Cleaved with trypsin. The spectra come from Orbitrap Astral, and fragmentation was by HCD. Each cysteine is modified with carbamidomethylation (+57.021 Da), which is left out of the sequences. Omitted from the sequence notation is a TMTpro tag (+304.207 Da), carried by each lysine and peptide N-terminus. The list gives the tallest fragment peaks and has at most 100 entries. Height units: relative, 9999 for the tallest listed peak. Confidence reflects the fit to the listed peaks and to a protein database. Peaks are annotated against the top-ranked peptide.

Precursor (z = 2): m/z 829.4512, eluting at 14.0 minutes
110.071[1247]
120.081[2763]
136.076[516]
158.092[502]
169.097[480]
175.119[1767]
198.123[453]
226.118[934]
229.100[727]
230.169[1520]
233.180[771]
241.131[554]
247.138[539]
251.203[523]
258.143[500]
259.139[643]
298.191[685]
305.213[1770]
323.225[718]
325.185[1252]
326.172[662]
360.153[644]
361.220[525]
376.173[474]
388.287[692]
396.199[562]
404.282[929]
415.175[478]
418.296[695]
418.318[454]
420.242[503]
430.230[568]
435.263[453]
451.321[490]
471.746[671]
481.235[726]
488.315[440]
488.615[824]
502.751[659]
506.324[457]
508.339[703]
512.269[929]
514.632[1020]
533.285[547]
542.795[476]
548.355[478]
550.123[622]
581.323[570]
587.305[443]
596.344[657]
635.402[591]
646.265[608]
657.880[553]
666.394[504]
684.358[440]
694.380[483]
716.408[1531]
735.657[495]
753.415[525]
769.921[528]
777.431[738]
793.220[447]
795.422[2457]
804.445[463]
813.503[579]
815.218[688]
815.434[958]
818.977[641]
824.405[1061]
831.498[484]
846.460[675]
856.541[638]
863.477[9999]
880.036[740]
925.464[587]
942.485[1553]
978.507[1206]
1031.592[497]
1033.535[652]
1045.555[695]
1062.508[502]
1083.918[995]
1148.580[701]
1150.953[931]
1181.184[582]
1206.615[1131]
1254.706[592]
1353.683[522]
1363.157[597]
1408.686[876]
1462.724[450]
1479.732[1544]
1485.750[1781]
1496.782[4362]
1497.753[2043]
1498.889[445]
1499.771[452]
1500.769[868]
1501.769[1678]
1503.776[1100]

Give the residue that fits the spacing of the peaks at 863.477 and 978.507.
Gap 115.030: aspartate (D), residue mass 115.027.

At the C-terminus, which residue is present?
Arginine (R)

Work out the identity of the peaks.
175.119 → y1
488.315 → y4
716.408 → y6
863.477 → y7
978.507 → y8
1206.615 → y10
581.323 → b2
795.422 → b4
942.485 → b5
158.092 → y1-NH3
259.139 → y2-NH3
846.460 → y7-NH3
360.153 → internal DFP
120.081 → imm. F
305.213 → whole tag

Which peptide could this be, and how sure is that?
FEVDFPMIVTR (0.99)